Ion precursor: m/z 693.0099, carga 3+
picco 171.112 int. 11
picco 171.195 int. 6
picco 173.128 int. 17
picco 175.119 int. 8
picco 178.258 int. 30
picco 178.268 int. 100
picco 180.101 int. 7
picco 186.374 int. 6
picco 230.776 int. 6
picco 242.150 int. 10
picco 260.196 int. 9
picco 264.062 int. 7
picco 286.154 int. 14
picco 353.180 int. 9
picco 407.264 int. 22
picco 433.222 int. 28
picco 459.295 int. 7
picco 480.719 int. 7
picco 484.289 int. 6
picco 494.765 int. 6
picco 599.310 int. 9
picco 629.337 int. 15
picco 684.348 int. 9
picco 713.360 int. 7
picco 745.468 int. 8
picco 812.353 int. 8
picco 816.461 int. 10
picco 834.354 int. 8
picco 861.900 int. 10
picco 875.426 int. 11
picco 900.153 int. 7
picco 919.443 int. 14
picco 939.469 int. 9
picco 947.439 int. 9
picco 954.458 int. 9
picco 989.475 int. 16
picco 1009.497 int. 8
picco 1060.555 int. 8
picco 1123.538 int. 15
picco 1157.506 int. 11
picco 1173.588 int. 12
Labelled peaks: {"175.119": "y1+ +R", "599.310": "y5+", "713.360": "y7+ +GG", "1157.506": "y11+", "861.900": "y16++", "989.475": "y19++ +AAI", "171.112": "b2+ +VA", "242.150": "b3+ +A"}
First choice: VAAIDVTHLEEADGGPEPTR
Chance of being right: 0.90
Other contenders: none
Elemental formula: C88H141N25O33
Theoretical neutral mass: 2076.0124 Da
Intensity explained: 15%
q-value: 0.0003
From protein: calcium/calmodulin-dependent protein kinase (CAMKK1, A0A2I3MXN9)
Protein positions: 47-66
Order not fixed by the main ion series: D5-L9, E10-D13, P16-T19

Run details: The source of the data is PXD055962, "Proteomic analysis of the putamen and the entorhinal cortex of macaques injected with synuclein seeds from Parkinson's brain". Baboons were injected in the striatum with small or large alpha-synuclein proteopathic seeds purified from Parkinson's disease brains to study prion-like spreading in primates. Proteomics of the putamen (local) and entorhinal cortex (distant) was performed to assess temporal and spatial responses to seed injection. Sample conditions: organism: Papio (baboon). Protease used: trypsin. Tandem mass spectra were obtained on Orbitrap Fusion Lumos by means of HCD fragmentation.